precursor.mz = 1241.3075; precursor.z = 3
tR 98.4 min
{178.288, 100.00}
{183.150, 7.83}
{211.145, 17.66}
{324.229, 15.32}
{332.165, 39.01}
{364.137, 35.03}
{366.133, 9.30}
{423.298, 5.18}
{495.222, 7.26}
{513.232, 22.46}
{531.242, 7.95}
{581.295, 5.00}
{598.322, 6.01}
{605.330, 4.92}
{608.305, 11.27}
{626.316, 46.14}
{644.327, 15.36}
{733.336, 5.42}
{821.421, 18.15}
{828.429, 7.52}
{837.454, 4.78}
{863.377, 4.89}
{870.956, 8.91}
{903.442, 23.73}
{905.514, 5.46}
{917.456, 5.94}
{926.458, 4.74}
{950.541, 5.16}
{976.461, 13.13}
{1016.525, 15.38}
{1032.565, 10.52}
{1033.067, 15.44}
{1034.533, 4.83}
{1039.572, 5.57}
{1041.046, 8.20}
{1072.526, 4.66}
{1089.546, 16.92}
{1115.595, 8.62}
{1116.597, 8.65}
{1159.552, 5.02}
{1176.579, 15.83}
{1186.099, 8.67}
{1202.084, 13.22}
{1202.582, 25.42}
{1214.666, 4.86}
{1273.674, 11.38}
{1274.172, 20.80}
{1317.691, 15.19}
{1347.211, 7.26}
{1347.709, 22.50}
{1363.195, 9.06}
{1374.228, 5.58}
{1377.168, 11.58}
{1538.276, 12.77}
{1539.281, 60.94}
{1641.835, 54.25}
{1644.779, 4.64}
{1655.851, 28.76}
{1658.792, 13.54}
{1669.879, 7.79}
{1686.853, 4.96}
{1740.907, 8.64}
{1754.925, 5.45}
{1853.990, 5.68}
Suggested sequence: ALMMSTNNILSPANGE[+14.0157]PIIVPSQDVVLGLYYMTR
Confidence: very low, 35%
Observed mass: 3720.901 Da
Peak labels:
  324.23 int(PII)
  423.30 int(PIIV)
  626.32 int(PSQDVV)
  733.34 y5+
  821.42 y14++
  863.38 b8+
  870.96 y15++
  903.44 y7+
  976.46 b9+
  1016.53 y8+
  1032.57 y18++
  1033.07 y18++ isotope
  1072.53 b10-NH3+
  1089.55 b10+
  1115.60 y9+
  1116.60 y9+ isotope
  1159.55 b11-NH3+
  1176.58 b11+
  1214.67 y10+
  1273.67 y23++
  1274.17 y23++ isotope
  1641.84 y14+
  1658.79 b16+
  1740.91 y15+
  1853.99 y16+

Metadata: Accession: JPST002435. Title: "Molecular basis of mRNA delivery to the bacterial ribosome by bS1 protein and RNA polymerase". The sample analysed here came from Escherichia coli. Cleaved with trypsin. Acquired on Orbitrap Fusion Lumos with HCD.